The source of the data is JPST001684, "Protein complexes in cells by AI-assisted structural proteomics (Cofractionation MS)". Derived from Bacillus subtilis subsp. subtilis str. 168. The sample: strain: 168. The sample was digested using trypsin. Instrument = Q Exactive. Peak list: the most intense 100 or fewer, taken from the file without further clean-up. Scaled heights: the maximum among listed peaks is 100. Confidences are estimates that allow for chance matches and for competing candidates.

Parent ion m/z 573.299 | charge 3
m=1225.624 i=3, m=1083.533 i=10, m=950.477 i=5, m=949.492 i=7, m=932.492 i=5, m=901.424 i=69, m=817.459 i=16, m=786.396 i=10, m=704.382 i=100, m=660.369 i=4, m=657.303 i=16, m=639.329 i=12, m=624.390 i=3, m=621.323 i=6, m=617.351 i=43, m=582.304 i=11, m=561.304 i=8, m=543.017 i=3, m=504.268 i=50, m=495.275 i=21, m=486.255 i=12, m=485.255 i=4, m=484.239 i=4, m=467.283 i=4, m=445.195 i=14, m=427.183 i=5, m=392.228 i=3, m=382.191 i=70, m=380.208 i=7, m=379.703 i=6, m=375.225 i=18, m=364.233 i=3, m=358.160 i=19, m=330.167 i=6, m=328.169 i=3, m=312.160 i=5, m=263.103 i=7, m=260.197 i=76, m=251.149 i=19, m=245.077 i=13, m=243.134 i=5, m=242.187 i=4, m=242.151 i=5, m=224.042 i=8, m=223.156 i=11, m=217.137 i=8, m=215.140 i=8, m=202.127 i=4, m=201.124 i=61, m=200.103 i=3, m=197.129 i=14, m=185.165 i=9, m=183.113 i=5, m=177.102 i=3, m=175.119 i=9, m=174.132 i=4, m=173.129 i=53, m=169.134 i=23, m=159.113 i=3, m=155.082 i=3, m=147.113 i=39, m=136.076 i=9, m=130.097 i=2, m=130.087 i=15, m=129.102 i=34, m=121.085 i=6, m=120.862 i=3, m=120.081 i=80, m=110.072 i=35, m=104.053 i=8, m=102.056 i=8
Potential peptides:
* MLHLSGFDLSIEDLK (confidence 99%)
Mods: none
Molecular formula: C77H124N18O24S
Monoisotopic mass: 1716.8757 Da
Intensity explained: 85%
Bond coverage: 12 of 14
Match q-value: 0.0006
Taxon: Bacillus subtilis
Fragment assignments: 102.056 E immonium, 104.053 M immonium, 110.072 H immonium, 120.081 F immonium, 121.085 F immonium iso1, 129.102 y1-H2O, 130.087 y1-NH3, 147.113 y1, 173.129 internal LS-CO, 174.132 internal LS-CO iso1, 183.113 internal LS-H2O, 201.124 internal LS, 202.127 internal LS iso1, 215.140 internal IE-CO, 217.137 a2, 223.156 internal LH-CO, 242.187 y2-H2O, 243.134 internal IE, 245.077 internal ED, 251.149 internal LH, 260.197 y2, 263.103 internal FD, 330.167 internal SIE, 358.160 internal IED, 364.233 internal LHL, 375.225 y3, 382.191 b3, 445.195 internal SIED, 467.283 a4, 486.255 y4-H2O, 495.275 b4, 504.268 y4, 582.304 b5, 617.351 y5, 621.323 b6-H2O, 639.329 b6, 704.382 y6, 786.396 b7, 817.459 y7, 901.424 b8, 932.492 y8, 1083.533 b10-H2O